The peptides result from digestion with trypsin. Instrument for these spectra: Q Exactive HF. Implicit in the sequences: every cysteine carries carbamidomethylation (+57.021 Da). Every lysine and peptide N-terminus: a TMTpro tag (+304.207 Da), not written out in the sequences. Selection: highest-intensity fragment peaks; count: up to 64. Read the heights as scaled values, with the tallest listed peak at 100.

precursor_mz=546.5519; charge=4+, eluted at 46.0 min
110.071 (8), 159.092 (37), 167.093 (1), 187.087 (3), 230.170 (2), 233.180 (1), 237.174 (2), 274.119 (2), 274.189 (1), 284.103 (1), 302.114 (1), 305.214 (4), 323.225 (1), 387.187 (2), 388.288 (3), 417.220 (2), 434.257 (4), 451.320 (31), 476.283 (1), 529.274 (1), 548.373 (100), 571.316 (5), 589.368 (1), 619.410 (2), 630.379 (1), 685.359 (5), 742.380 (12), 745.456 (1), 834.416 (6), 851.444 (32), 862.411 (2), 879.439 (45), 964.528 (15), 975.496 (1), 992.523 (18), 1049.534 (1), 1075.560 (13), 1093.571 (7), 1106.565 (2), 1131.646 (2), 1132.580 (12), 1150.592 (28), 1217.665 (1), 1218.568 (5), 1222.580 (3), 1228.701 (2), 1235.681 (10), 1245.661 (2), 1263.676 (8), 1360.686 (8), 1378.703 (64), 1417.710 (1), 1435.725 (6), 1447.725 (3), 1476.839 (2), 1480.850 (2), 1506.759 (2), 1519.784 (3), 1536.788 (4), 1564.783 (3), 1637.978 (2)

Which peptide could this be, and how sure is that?
EHNGHITGIDWAPK
Reliability: almost certain
Could also be: none found

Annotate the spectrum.
110.071 (imm H), 159.092 (imm W), 274.119 (int. DW-CO), 302.114 (int. DW), 305.214 (tag ion), 387.187 (int. TGID), 434.257 (b1), 451.320 (y1), 548.373 (y2), 571.316 (b2), 619.410 (y3), 685.359 (b3), 742.380 (b4), 851.444 (a5), 862.411 (b5-NH3), 879.439 (b5), 964.528 (a6), 975.496 (b6-NH3), 992.523 (b6), 1075.560 (b7-H2O), 1093.571 (b7), 1132.580 (b8-H2O), 1150.592 (b8), 1235.681 (a9), 1245.661 (b9-H2O), 1263.676 (b9), 1360.686 (b10-H2O), 1378.703 (b10), 1536.788 (a11), 1564.783 (b11)

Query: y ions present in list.
y1, y2 and y3.

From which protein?
Actin-related protein 2/3 complex subunit 1A (Arpc1a, Q99PD4), residues 50 to 63.